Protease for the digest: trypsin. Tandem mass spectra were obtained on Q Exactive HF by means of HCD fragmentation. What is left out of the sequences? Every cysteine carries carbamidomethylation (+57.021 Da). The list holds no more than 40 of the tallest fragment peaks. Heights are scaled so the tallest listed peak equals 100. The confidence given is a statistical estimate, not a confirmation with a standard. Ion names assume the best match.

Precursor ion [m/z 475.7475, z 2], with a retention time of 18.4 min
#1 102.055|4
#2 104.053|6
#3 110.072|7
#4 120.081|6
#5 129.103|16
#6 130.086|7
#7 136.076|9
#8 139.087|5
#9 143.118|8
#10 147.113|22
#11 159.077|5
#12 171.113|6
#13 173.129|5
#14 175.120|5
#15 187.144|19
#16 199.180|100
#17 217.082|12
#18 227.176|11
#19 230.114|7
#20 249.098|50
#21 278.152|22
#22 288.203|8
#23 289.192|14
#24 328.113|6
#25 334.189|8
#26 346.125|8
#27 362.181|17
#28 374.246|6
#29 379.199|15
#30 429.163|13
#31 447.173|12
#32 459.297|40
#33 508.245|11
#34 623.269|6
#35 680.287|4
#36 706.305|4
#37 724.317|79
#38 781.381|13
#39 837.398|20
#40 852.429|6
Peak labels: y1 = 147.113, y2 = 278.152, y3 = 379.199, y4 = 508.245, y5 = 623.269, y6 = 724.317, y7 = 837.398, b2 = 227.176, y1-H2O = 129.103, y1-NH3 = 130.086, y3-NH3 = 362.181, y6-H2O = 706.305, a2 = 199.180, int TD = 217.082, int TDE-H2O = 328.113, int TDE = 346.125, int TDET = 447.173, E immonium = 102.055, M immonium = 104.053
Shortlist:
#1 IITDETMK: high
Formula: C40H71N9O15S; Theoretical neutral mass: 949.4790 Da; Precursor mass error: +1.5 ppm; Intensity explained: 61%; Backbone bonds with an ion: 7 of 7; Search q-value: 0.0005; Peptide ends: one end was not made by the enzyme; Order not fixed by the main ion series: none